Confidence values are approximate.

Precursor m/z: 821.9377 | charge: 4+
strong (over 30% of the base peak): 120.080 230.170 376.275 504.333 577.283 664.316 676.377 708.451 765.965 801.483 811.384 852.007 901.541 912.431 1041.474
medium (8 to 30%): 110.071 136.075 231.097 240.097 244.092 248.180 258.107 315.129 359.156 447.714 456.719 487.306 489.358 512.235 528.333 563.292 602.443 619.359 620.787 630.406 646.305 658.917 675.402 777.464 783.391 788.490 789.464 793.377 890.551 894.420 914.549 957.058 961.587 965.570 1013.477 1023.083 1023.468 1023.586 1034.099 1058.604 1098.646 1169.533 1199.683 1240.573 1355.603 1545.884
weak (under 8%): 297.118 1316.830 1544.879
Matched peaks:
- 376.275: y(1)
- 504.333: y(2)
- 619.359: y(3)
- 676.377: y(4)
- 789.464: y(5)
- 630.406: y(7)²⁺
- 1316.830: y(8)
- 658.917: y(8)²⁺
- 708.451: y(9)²⁺
- 765.965: y(10)²⁺
- 801.483: y(11)²⁺
- 852.007: y(12)²⁺
- 901.541: y(13)²⁺
- 965.570: y(14)²⁺
- 1023.083: y(15)²⁺
- 1058.604: y(16)²⁺
- 577.283: b(3)
- 664.316: b(4)
- 811.384: b(5)
- 912.431: b(6)
- 1041.474: b(7)
- 1169.533: b(8)
- 1240.573: b(9)
- 1355.603: b(10)
- 487.306: y(2)-NH3
- 957.058: y(14)-NH3²⁺
- 646.305: b(4)-H2O
- 793.377: b(5)-H2O
- 894.420: b(6)-H2O
- 1023.468: b(7)-H2O
- 783.391: a(5)
- 1013.477: a(7)
- 231.097: TE internal
- 240.097: EQ-H2O internal
- 244.092: DQ internal
- 258.107: EQ internal
- 315.129: QAD internal
- 359.156: TEQ internal
- 120.080: immonium F
- 230.170: tag ion
- 1023.586: y(15)²⁺ iso1
Matches:
* [TMT6plex]-MTDSFTEQADQVTADVGK[TMT6plex]LLGDQK[TMT6plex] (confidence 99%)
Chemical formula: C133[13C]12H237N32[15N]3O48S
Mass error: +0.1 ppm
Share of listed intensity explained: 79%
Backbone bonds with an ion: 20 of 23
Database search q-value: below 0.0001
Organism: Mus musculus
Observed mass: 3283.722 Da
Residues whose order the peaks leave open: M1-D3, K18-L19

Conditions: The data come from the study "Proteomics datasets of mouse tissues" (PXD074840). The material is from Mus musculus. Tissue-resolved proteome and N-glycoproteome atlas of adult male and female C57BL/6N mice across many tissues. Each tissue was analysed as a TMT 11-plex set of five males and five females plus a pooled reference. Sample conditions: strain: C57BL/6N; sex: male and female mixed in TMT set. Digest: trypsin. Measured on Orbitrap Exploris 240 (HCD).